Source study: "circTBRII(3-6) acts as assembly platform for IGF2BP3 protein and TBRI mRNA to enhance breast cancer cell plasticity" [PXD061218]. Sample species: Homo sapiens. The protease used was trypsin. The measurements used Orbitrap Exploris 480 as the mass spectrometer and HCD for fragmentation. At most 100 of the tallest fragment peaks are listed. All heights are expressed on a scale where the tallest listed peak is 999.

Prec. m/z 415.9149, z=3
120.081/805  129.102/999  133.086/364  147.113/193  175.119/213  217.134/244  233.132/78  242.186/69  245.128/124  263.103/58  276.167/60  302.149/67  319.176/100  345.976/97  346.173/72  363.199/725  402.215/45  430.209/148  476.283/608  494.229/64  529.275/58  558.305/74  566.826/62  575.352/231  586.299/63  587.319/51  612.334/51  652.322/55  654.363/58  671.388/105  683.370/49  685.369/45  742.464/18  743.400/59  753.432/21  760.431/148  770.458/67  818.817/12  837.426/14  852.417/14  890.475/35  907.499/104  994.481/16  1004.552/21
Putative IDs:
- LKPFGQVISTR, 99%
PTMs: none; Molecular formula: C57H96N16O15; Calculated monoisotopic mass: 1244.7241 Da; Share of listed intensity explained: 63%; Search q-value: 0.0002; Cleavage: one end was not made by the enzyme; Order not fixed by the main ion series: G5-Q6
Fragment matches:
120.081 → imm(F)
175.119 → y1
217.134 → int PF-CO
242.186 → b2
245.128 → int PF
276.167 → y2
302.149 → int PFG
346.173 → y3-NH3
363.199 → y3
430.209 → int PFGQ
476.283 → y4
529.275 → int PFGQV
566.826 → y10 2+
575.352 → y5
654.363 → b6-NH3
671.388 → b6
742.464 → a7
743.400 → y7-NH3
753.432 → b7-NH3
760.431 → y7
770.458 → b7
890.475 → y8-NH3
907.499 → y8
1004.552 → y9